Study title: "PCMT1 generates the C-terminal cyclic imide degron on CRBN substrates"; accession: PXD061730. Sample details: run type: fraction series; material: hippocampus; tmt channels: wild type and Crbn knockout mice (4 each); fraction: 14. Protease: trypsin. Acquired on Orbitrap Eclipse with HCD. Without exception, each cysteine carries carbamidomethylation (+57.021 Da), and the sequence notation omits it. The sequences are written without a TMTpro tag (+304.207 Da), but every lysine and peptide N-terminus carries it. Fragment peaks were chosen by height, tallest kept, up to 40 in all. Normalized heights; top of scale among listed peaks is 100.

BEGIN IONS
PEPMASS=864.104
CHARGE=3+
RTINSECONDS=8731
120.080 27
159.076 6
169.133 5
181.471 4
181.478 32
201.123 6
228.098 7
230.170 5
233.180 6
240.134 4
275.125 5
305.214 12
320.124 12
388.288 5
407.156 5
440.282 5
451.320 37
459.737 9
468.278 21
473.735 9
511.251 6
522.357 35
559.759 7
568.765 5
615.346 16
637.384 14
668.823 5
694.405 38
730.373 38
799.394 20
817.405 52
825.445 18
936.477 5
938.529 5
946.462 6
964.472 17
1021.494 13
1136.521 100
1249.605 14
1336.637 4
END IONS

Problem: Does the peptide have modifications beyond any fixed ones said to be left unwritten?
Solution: Yes. The peptide carries the following: deamidation on N17.

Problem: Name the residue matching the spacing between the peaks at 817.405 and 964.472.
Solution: That is a gap of 147.067, so it matches phenylalanine (F) (residue mass 147.068).

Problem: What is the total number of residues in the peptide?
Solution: Residue count: 19.

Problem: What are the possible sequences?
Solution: YFDSFGDLSSASAIMGN[Deamidated]AK (very strong, 99%)

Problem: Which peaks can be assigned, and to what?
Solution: imm F at 120.080 | SA internal at 159.076 | LS internal at 201.123 | whole tag at 305.214 | FGD internal at 320.124 | DSFG internal at 407.156 | a1 at 440.282 | y1 at 451.320 | b1 at 468.278 | y2 at 522.357 | b2 at 615.346 | y3 at 637.384 | y4 at 694.405 | b3 at 730.373 | b4-H2O at 799.394 | b4 at 817.405 | y5 at 825.445 | a5 at 936.477 | y6 at 938.529 | b5-H2O at 946.462 | b5 at 964.472 | b6 at 1021.494 | b7 at 1136.521 | b8 at 1249.605 | b9 at 1336.637

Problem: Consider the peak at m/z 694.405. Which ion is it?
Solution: The signal at m/z 694.405 corresponds to y4, namely the last 4 residues (GNAK), charge 1+.

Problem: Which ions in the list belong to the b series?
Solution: b1, b2, b3, b4, b5, b6, b7, b8 and b9.

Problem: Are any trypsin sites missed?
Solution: Missed cleavages: none.

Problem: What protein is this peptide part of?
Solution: Hemoglobin subunit beta-1 (Hbb-b1, P02088, Mus musculus), residues 42 to 60 (not unique: other genes encoding it, 3).